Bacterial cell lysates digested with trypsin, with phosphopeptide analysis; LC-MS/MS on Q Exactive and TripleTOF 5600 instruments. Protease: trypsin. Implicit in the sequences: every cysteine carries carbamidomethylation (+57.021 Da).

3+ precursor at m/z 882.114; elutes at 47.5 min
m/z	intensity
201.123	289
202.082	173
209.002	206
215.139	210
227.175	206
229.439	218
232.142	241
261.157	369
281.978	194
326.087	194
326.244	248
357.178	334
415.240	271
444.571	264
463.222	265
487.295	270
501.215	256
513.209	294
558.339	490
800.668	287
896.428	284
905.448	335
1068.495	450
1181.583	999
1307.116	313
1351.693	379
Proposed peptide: EFNSAVFTGLVQGIIDQSQSVYNK
Estimated confidence: possible
Could also be: n/a
Assignments: y(2) at 261.157 | y(9) at 1068.495 | y(10) at 1181.583 | y(12) at 1351.693 | b(8) at 896.428 | internal IDQ at 357.178